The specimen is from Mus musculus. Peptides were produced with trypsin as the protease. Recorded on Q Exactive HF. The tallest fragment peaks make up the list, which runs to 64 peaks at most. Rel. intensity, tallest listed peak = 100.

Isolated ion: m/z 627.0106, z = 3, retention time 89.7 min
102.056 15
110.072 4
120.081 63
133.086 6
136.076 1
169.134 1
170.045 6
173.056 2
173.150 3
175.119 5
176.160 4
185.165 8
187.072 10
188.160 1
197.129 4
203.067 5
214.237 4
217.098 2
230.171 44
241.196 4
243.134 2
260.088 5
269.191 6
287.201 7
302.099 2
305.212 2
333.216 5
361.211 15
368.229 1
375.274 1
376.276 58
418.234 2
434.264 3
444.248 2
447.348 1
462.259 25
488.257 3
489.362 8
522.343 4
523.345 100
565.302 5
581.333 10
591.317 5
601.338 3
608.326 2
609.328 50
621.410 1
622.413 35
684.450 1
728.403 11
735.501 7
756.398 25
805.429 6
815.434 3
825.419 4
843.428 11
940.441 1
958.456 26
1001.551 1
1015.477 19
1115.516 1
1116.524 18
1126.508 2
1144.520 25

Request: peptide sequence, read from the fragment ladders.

The neutral mass of the precursor (m/z 627.0106, 3+) is 1878.010 Da.

The y series is read from the C-terminus and starts from water plus a proton (19.018):
y1 376.276: +357.258 = K(+229.16)
y2 523.345: +147.069 = F
y3 622.413: +99.068 = V
y4 735.501: +113.088 = L/I
From: last y ion; to: whole peptide (MH+); difference: 1143.52 = an unresolved gap

b series read N-terminus first; origin at a proton (1.007):
b1 361.211: +360.204 = M with the terminal +229.16
b2 462.259: +101.048 = T
b3 609.328: +147.069 = F
b4 756.398: +147.070 = F
b5 843.428: +87.030 = S
b6 958.456: +115.028 = D
b7 1015.477: +57.021 = G
b8 1144.520: +129.043 = E

This spectrum was matched to (+229.16)-MTFFSDGELVFK(+229.16), which has a computed mass of 1878.000 Da. Telling L from I takes more than these masses.

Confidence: confident, 99%
Peak assignments: 523.345 y2; 120.081 imm F; 376.276 y1; 609.328 b3; 230.171 cleaved tag; 622.413 y3; 958.456 b6; 462.259 b2; 756.398 b4; 1144.520 b8; 1015.477 b7; 1116.524 a8; 102.056 imm E; 361.211 b1; 728.403 a4; 843.428 b5; 187.072 int GE; 581.333 a3; 735.501 y4; 591.317 b3-H2O; 333.216 a1; 203.067 int SD; 260.088 int SDG; 825.419 b5-H2O; 434.264 a2; 815.434 a5; 302.099 int DGE; 173.056 int DG; 243.134 int EL; 444.248 b2-H2O; 1126.508 b8-H2O; 940.441 b6-H2O